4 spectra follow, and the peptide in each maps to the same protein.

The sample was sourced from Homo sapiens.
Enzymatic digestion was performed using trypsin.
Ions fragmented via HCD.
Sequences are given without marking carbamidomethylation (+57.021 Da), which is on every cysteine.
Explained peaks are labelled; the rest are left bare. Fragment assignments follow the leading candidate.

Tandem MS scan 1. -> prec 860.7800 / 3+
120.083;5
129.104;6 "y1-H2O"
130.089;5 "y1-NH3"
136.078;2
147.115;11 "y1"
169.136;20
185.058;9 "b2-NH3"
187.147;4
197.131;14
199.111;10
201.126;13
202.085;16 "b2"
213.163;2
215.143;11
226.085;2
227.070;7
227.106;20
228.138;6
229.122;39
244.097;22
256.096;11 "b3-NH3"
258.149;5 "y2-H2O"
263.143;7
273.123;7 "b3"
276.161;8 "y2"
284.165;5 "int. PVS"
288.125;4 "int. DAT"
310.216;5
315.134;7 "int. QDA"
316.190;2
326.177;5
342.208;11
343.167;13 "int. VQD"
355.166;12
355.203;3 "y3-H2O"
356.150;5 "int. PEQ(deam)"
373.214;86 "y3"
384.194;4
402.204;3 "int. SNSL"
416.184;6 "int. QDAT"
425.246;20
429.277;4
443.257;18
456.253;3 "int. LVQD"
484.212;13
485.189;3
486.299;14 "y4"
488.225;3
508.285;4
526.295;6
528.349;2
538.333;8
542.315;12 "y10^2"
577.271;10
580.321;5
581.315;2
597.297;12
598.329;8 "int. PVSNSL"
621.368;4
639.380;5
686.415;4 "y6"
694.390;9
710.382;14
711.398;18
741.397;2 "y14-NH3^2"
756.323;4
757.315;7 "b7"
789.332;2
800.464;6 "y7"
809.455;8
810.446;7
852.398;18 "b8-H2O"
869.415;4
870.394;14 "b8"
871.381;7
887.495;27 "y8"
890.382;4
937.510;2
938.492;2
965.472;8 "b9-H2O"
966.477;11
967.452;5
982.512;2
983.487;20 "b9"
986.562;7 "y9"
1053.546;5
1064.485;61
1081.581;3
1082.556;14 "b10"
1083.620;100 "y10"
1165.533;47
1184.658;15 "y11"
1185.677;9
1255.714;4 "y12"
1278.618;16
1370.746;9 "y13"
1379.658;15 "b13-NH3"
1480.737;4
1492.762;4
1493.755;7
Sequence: NSAPEQ(deam)ELLVQDATPVSNSLLPEK (prob. 90%) or N(deam)SAPEQELLVQDATPVSNSLLPEK (prob. 5%)
The peaks do not settle the modification site.

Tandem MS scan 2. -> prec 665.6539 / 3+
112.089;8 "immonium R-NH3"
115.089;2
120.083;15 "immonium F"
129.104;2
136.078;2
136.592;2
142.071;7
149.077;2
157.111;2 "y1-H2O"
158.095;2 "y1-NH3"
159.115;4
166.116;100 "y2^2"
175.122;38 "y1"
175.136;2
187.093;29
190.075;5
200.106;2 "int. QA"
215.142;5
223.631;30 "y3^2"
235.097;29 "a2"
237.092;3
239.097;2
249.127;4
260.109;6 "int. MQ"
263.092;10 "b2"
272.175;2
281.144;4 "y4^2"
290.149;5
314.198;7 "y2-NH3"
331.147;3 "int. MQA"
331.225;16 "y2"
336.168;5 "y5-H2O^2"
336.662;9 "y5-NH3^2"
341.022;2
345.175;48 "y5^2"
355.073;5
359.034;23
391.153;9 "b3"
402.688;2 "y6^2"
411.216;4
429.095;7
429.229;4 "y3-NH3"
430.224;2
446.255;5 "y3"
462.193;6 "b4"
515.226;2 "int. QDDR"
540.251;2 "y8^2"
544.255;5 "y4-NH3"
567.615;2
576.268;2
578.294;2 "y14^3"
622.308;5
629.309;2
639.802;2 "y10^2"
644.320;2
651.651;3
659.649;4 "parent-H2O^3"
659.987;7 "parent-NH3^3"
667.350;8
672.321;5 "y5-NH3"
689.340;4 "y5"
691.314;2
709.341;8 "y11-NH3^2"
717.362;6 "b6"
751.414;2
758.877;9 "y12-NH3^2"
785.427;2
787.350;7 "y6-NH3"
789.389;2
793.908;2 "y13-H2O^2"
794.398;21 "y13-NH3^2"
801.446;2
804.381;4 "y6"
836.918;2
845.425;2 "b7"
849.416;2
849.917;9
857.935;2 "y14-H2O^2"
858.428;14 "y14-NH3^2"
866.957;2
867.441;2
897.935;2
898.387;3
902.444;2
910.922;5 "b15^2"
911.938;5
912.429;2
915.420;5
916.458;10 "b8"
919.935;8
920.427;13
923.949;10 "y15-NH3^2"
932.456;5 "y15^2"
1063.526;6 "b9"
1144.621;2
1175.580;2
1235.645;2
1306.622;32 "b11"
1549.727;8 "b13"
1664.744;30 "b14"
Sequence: MMQAVRQAFQDQDDRR (prob. 99%)

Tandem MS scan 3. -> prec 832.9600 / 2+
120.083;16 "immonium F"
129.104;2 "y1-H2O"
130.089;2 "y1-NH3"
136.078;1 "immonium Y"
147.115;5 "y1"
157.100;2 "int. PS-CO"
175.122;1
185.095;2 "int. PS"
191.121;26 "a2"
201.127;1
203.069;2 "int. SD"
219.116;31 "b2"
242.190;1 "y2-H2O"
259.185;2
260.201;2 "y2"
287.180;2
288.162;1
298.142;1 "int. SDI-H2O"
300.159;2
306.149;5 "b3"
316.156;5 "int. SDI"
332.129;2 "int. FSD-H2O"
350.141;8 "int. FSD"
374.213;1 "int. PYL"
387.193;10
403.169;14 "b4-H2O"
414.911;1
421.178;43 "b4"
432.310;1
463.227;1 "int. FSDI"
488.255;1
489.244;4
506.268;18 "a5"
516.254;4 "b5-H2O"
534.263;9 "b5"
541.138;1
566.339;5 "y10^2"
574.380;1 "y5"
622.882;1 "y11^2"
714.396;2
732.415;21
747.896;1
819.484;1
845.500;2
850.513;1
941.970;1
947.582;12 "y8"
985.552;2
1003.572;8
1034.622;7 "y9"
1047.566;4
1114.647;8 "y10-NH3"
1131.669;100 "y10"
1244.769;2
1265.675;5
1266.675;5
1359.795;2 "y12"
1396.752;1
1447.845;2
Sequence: AFSDIPSPYLRGTIK (prob. 99%)

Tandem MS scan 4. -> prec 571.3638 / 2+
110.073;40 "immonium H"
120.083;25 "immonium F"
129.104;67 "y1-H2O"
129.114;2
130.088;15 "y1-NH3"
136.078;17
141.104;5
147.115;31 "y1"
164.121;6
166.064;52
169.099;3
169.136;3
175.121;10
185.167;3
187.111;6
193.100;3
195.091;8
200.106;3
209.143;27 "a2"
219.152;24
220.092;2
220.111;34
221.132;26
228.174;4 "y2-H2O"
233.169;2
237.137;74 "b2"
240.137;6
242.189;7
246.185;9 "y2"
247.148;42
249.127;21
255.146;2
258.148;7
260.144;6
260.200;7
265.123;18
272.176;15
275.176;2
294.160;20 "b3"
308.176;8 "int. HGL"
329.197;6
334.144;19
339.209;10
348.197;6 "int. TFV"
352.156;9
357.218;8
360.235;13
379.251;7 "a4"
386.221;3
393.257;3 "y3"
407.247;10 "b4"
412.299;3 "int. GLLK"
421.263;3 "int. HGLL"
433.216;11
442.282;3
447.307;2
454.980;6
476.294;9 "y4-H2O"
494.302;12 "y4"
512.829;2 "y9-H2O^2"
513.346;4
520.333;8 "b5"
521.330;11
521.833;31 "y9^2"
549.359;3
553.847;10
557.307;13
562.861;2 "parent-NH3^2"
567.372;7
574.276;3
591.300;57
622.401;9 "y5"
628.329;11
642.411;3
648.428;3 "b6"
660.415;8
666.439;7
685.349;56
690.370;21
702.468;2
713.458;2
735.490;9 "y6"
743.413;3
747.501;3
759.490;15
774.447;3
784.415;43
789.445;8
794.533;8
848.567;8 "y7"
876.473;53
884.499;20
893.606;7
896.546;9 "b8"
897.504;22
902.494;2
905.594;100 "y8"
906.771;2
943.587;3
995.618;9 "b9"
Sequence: VHGLLKTFVK (prob. 99%)

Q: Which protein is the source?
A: Glucose-fructose oxidoreductase domain-containing protein 1 (GFOD1, Q9NXC2).

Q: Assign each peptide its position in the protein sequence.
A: VHGLLKTFVK (195-204), NSAPEQELLVQDATPVSNSLLPEK (270-293), AFSDIPSPYLRGTIK (294-308), MMQAVRQAFQDQDDRR (309-324).

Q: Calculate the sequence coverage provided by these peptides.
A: covered=65; length=390 residues; coverage=17%